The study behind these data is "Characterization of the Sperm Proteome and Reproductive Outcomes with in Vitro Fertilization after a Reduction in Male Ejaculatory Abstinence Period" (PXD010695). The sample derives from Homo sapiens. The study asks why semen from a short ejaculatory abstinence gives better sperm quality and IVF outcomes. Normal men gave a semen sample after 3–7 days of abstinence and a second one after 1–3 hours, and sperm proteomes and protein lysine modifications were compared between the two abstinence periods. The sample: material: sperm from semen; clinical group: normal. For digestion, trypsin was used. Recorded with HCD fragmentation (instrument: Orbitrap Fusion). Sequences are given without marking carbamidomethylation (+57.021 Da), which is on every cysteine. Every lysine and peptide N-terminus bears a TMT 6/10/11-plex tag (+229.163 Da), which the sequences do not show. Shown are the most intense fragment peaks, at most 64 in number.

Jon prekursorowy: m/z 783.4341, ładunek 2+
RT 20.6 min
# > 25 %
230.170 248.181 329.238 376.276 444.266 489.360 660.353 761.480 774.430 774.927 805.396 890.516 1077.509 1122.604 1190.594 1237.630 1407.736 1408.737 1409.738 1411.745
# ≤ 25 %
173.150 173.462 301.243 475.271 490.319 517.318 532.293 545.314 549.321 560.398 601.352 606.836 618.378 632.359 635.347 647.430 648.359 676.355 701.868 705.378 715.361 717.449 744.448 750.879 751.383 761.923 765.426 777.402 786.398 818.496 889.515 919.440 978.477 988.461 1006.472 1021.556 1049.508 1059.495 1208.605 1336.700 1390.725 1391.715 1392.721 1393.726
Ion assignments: 376.276 y1 | 489.360 y2 | 560.398 y3 | 647.430 y4 | 761.480 y5 | 890.516 y6 | 1021.556 y7 | 1122.604 y8 | 1237.630 y9 | 329.238 b1 | 444.266 b2 | 545.314 b3 | 676.355 b4 | 805.396 b5 | 919.440 b6 | 1006.472 b7 | 1077.509 b8 | 1190.594 b9 | 744.448 y5-NH3 | 988.461 b7-H2O | 1059.495 b8-H2O | 301.243 a1 | 517.318 a3 | 648.359 a4 | 777.402 a5 | 978.477 a7 | 1049.508 a8 | 774.430 p-H2O++ | 774.927 p-NH3++ | 230.170 tag ion
Call: VDTMENSAIK - 99%
Modified residues: only the fixed ones | Formula: C61[13C]8H118N14[15N]2O22S | Calculated mass: 1564.8536 Da | Error: +0.0 ppm | Explained intensity: 60% | Measured neutral mass: 1564.854 Da | Order not shown by the fragments: none